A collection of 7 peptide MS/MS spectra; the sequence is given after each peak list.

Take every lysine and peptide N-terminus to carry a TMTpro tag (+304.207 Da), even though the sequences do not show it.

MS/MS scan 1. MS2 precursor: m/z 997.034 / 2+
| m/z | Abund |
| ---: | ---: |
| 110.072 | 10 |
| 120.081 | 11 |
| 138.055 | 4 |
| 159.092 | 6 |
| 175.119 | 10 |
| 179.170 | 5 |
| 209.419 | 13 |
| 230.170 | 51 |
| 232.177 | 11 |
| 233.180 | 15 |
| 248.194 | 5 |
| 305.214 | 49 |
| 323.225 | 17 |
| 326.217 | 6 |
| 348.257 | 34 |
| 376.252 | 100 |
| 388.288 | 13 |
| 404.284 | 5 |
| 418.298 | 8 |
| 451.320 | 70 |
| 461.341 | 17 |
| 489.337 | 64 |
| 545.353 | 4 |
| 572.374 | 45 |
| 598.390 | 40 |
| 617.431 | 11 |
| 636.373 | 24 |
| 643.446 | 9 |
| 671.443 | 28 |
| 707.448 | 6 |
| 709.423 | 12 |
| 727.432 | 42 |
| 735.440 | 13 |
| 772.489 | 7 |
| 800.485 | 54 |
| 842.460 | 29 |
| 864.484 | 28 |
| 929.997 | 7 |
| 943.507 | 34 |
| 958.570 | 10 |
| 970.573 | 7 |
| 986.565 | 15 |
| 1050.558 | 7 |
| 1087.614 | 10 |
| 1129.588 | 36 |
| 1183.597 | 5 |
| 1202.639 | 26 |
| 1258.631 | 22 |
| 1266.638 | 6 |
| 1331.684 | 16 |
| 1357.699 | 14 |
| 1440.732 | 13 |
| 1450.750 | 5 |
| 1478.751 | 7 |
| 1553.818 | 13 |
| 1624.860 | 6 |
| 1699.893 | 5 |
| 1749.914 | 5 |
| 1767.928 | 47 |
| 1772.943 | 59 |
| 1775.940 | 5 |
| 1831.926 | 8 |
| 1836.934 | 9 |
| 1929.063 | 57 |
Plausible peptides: {"ALM(ox)VEWTDEFK": 0.99}
Mods: oxidation on M3
Intensity explained: 67%
Marked peaks: 120.081 [imm. F], 159.092 [imm. W], 305.214 [cleaved tag], 348.257 [a1], 376.252 [b1], 451.320 [y1], 461.341 [a2], 489.337 [b2], 572.374 [b3-CH4SO], 598.390 [y2], 636.373 [b3], 671.443 [b4-CH4SO], 707.448 [a4], 709.423 [y3-H2O], 727.432 [y3], 735.440 [b4], 800.485 [b5-CH4SO], 842.460 [y4], 864.484 [b5], 943.507 [y5], 986.565 [b6-CH4SO], 1050.558 [b6], 1087.614 [b7-CH4SO], 1129.588 [y6], 1202.639 [b8-CH4SO], 1258.631 [y7], 1266.638 [b8], 1331.684 [b9-CH4SO], 1357.699 [y8], 1440.732 [y9-CH4SO], 1478.751 [b10-CH4SO], 1553.818 [y10-CH4SO]

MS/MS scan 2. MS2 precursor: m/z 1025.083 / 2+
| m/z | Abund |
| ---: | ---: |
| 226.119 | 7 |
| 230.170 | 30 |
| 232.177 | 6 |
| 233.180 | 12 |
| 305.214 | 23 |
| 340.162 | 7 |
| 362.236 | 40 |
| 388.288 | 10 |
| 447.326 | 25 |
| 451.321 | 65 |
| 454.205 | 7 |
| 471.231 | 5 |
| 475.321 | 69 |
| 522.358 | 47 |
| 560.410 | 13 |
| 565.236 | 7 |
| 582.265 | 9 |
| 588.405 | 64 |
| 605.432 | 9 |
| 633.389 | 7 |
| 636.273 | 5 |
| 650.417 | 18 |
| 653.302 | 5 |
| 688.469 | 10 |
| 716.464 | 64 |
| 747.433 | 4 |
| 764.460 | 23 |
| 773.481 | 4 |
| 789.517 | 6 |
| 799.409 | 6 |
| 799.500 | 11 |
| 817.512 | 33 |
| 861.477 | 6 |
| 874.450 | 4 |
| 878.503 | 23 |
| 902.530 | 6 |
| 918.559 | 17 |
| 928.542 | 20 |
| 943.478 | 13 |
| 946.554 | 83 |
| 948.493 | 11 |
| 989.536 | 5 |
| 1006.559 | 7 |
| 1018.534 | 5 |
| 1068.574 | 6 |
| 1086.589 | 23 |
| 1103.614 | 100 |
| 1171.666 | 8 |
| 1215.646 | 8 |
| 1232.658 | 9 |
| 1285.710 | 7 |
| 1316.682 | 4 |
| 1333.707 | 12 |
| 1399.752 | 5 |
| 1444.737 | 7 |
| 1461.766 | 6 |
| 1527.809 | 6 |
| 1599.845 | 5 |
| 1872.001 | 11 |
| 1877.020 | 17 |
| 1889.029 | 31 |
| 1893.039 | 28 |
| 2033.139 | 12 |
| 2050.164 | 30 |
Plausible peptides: {"GLLQTEPQNNQAK": 0.99}
Mods: only the fixed ones
Intensity explained: 76%
Marked peaks: 226.119 [internal PQ], 305.214 [cleaved tag], 340.162 [internal PQN], 362.236 [b1], 447.326 [a2], 451.321 [y1], 454.205 [internal PQNN], 475.321 [b2], 522.358 [y2], 560.410 [a3], 582.265 [internal PQNNQ], 588.405 [b3], 633.389 [y3-NH3], 650.417 [y3], 653.302 [internal PQNNQA], 688.469 [a4], 716.464 [b4], 747.433 [y4-NH3], 764.460 [y4], 789.517 [a5], 799.500 [b5-H2O], 817.512 [b5], 861.477 [y5-NH3], 878.503 [y5], 918.559 [a6], 928.542 [b6-H2O], 946.554 [b6], 989.536 [y6-NH3], 1006.559 [y6], 1086.589 [y7-NH3], 1103.614 [y7], 1171.666 [b8], 1232.658 [y8], 1285.710 [b9], 1316.682 [y9-NH3], 1333.707 [y9], 1399.752 [b10], 1444.737 [y10-NH3], 1461.766 [y10], 1527.809 [b11]

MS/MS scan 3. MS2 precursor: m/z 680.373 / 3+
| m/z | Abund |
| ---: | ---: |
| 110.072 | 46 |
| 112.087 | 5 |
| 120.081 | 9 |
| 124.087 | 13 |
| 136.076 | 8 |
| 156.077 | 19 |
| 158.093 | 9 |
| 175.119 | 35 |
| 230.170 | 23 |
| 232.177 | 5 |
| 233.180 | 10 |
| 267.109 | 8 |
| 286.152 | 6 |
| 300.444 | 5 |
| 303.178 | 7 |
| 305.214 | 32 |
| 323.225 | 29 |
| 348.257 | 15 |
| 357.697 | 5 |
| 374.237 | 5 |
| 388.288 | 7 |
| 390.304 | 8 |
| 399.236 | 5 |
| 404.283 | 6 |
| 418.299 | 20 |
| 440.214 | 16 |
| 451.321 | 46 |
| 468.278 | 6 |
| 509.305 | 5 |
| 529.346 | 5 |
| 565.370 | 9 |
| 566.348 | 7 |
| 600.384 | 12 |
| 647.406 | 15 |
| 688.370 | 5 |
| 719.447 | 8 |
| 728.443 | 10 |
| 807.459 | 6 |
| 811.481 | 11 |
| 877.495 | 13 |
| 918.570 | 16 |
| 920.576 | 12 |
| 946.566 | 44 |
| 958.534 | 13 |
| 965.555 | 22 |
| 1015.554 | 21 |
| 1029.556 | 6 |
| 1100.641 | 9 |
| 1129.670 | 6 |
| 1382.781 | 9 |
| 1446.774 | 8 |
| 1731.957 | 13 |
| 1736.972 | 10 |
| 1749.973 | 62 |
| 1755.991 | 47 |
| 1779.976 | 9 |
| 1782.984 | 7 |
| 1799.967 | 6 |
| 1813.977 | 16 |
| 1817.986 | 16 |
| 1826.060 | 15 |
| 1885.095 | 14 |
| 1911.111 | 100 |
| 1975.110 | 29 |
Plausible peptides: {"VRISADAM(ox)M(ox)QALLGAR": 0.90}
Mods: oxidation on M8 and oxidation on M9
Intensity explained: 23%
Marked peaks: 112.087 [imm. R-NH3], 158.093 [y1-NH3], 175.119 [y1], 286.152 [y3-NH3], 303.178 [y3], 305.214 [cleaved tag], 399.236 [y4-NH3], 404.283 [b1], 509.305 [b7 2+], 529.346 [y5], 600.384 [y6], 728.443 [y7], 811.481 [y8-CH4SO], 918.570 [a6], 946.566 [b6], 1029.556 [y10-CH4SO], 1100.641 [b8-CH4SO], 1446.774 [b11-CH4SO]

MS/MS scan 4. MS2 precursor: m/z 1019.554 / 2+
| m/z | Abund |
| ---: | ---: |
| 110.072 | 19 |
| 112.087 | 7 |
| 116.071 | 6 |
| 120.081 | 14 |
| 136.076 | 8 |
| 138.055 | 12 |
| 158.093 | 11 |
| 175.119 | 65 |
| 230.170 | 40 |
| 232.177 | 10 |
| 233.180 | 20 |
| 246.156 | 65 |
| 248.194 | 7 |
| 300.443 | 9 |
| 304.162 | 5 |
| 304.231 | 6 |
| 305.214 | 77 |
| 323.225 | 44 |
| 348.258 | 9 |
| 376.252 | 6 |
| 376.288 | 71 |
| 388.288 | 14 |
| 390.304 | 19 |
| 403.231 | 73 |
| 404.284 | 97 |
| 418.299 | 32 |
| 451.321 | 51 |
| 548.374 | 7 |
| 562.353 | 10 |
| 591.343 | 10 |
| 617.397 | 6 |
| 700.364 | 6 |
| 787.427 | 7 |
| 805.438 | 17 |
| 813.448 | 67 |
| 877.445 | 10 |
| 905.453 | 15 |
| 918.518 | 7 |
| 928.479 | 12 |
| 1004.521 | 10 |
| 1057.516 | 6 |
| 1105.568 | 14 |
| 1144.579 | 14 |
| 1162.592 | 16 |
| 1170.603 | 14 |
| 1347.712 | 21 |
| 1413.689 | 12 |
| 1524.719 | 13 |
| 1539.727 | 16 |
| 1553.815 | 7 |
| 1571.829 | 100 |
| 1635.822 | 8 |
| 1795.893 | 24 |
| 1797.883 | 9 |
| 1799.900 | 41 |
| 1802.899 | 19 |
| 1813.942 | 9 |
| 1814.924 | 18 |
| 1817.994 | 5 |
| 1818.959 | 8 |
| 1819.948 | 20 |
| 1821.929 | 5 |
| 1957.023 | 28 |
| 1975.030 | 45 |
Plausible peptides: {"VPTM(ox)ALTVGVGTVMDAR": 0.90}
Mods: oxidation on M4
Intensity explained: 30%
Marked peaks: 112.087 [imm. R-NH3], 158.093 [y1-NH3], 175.119 [y1], 246.156 [y2], 305.214 [cleaved tag], 376.288 [a1], 404.284 [b1], 905.453 [y9], 1004.521 [y10], 1105.568 [y11]

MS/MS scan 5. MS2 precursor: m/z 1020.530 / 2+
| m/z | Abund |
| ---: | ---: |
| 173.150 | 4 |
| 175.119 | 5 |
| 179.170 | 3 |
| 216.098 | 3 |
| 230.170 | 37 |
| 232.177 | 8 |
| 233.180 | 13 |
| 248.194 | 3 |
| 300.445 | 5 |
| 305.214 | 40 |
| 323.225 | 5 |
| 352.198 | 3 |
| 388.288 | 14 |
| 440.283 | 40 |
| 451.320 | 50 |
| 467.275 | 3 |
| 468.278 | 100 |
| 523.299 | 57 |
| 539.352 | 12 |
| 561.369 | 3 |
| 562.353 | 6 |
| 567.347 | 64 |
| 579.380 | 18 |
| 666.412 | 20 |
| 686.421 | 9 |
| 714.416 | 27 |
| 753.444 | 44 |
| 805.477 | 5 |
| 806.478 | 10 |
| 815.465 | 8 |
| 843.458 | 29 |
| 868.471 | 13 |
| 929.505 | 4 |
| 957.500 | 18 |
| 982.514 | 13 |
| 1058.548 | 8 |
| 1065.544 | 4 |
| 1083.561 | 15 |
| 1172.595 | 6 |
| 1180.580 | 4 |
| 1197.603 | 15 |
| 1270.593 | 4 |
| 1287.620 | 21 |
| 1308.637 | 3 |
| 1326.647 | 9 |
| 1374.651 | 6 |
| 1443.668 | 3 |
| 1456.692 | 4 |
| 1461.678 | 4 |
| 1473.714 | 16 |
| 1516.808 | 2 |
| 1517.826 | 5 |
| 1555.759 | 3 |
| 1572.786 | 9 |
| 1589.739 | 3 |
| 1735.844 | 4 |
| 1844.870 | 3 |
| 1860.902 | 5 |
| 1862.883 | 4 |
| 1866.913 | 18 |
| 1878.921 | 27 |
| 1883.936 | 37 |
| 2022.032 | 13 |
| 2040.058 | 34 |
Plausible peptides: {"YVFENTNDSSQK": 0.99}
Mods: only the fixed ones
Intensity explained: 70%
Marked peaks: 216.098 [internal NT], 305.214 [cleaved tag], 440.283 [a1], 451.320 [y1], 468.278 [b1], 539.352 [a2], 561.369 [y2-H2O], 562.353 [y2-NH3], 567.347 [b2], 579.380 [y2], 666.412 [y3], 686.421 [a3], 714.416 [b3], 753.444 [y4], 815.465 [a4], 843.458 [b4], 868.471 [y5], 929.505 [a5], 957.500 [b5], 982.514 [y6], 1058.548 [b6], 1065.544 [y7-H2O], 1083.561 [y7], 1172.595 [b7], 1180.580 [y8-NH3], 1197.603 [y8], 1270.593 [b8-NH3], 1287.620 [b8], 1308.637 [y9-H2O], 1326.647 [y9], 1374.651 [b9], 1443.668 [b10-H2O], 1456.692 [y10-NH3], 1461.678 [b10], 1473.714 [y10], 1555.759 [y11-NH3], 1572.786 [y11], 1589.739 [b11], 2040.058 [precursor]

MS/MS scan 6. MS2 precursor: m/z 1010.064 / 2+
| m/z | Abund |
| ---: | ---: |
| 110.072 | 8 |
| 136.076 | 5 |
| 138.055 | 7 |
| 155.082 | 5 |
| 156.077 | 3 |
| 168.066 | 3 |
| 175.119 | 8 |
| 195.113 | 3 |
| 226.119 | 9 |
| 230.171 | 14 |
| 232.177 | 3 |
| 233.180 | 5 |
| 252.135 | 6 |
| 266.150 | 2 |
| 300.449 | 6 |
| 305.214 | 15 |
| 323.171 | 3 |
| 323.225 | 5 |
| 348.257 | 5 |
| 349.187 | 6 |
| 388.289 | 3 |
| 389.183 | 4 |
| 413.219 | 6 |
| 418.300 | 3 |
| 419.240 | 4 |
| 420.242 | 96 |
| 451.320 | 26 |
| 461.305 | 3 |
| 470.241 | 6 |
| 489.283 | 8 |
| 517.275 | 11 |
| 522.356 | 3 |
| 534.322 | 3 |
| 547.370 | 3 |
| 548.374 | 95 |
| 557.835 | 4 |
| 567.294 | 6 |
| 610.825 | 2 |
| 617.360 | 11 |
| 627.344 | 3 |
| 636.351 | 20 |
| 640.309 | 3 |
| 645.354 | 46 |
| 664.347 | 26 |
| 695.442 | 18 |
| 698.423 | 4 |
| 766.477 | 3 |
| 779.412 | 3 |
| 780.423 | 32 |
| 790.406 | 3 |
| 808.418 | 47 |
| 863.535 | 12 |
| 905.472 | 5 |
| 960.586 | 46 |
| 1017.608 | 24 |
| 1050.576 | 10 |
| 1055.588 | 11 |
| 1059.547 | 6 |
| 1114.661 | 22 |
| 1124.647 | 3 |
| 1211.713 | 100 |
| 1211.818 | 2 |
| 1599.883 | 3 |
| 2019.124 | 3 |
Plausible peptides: {"DPQYPPGPPAFPK": 0.99}
Mods: only the fixed ones
Intensity explained: 79%
Marked peaks: 136.076 [imm. Y], 155.082 [internal PG], 195.113 [internal PP], 226.119 [internal PQ], 252.135 [internal PPG], 266.150 [internal PPA], 305.214 [cleaved tag], 323.171 [internal GPPA], 349.187 [internal PPGP], 389.183 [internal PQY], 413.219 [internal PPAF], 420.242 [b1], 451.320 [y1], 517.275 [internal PPGPPA], 548.374 [y2], 557.835 [y8 2+], 567.294 [internal PGPPAF], 617.360 [a3], 627.344 [b3-H2O], 640.309 [internal PQYPPG], 645.354 [b3], 695.442 [y3], 766.477 [y4], 780.423 [a4], 790.406 [b4-H2O], 808.418 [b4], 863.535 [y5], 905.472 [b5], 960.586 [y6], 1017.608 [y7], 1059.547 [b7], 1114.661 [y8], 1211.713 [y9], 1599.883 [y12], 2019.124 [precursor]

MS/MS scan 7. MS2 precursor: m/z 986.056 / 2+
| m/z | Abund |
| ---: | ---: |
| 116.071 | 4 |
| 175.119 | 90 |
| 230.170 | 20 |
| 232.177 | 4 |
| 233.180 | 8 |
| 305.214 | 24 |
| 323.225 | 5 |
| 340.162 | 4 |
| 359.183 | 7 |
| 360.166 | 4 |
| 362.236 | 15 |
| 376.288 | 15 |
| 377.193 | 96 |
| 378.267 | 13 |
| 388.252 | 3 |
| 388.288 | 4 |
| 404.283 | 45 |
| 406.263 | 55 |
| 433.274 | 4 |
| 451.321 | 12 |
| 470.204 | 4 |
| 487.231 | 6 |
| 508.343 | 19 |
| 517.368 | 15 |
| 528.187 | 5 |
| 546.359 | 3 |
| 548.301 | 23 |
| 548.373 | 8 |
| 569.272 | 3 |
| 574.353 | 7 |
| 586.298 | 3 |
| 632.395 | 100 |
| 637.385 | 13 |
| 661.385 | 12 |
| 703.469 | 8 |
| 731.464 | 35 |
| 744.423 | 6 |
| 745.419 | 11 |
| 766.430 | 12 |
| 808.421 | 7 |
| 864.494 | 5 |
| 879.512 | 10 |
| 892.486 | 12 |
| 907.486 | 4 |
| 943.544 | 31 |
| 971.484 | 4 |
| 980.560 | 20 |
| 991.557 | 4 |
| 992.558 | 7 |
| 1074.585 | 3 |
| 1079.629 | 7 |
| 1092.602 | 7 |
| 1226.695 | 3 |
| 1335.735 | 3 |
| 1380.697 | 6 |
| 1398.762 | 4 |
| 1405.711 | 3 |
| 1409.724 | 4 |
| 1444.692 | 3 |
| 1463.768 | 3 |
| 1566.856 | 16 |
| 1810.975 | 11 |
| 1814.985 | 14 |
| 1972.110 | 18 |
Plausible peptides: {"TPAGNFVTLEEGK": 0.99}
Mods: only the fixed ones
Intensity explained: 28%
Marked peaks: 305.214 [cleaved tag], 340.162 [internal PAGN], 378.267 [a1], 406.263 [b1], 451.321 [y1], 487.231 [internal PAGNF], 508.343 [y2], 546.359 [a3], 574.353 [b3], 586.298 [internal PAGNFV], 637.385 [y3], 745.419 [b5], 766.430 [y4], 864.494 [a6], 879.512 [y5], 892.486 [b6], 980.560 [y6], 991.557 [b7], 1074.585 [b8-H2O], 1079.629 [y7], 1092.602 [b8], 1226.695 [y8], 1463.768 [b11]

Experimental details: In terms of species, the sample is from Homo sapiens. The peptides result from digestion with trypsin. The instrument in this experiment was Q Exactive HF-X. Peaks come from MaxQuant's processed lists, in which most multiply charged fragments are given as 1+.